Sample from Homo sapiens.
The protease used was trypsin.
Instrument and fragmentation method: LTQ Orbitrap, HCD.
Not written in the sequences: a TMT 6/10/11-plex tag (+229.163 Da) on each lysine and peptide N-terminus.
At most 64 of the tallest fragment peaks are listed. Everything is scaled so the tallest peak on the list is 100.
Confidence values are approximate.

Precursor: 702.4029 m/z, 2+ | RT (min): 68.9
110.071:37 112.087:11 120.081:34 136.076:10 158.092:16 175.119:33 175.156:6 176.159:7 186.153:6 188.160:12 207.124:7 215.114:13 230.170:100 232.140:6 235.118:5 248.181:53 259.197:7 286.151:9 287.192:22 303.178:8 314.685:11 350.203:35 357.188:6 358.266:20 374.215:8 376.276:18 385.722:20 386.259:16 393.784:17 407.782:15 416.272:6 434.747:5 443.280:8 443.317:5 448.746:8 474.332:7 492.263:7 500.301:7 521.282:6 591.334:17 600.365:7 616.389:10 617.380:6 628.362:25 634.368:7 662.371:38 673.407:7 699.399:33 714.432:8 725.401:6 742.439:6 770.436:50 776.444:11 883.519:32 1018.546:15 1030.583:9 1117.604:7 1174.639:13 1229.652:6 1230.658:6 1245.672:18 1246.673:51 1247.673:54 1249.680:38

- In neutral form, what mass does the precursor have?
  Neutral mass: 1402.791 Da; formula: (m/z − 1.00728) × 2.

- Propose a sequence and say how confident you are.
  GVGGQAALFAAGR
Conf.: 0.99

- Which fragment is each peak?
  175.12 -> y1; 232.14 -> y2; 303.18 -> y3; 374.22 -> y4; 521.28 -> y5; 634.37 -> y6; 776.44 -> y8; 1018.55 -> y11; 1117.60 -> y12; 287.19 -> b1; 386.26 -> b2; 443.28 -> b3; 500.30 -> b4; 628.36 -> b5; 699.40 -> b6; 770.44 -> b7; 883.52 -> b8; 1030.58 -> b9; 158.09 -> y1-NH3; 215.11 -> y2-NH3; 286.15 -> y3-NH3; 357.19 -> y4-NH3; 259.20 -> a1; 358.27 -> a2; 600.37 -> a5; 742.44 -> a7; 112.09 -> immonium R-NH3; 120.08 -> immonium F; 230.17 -> cleaved tag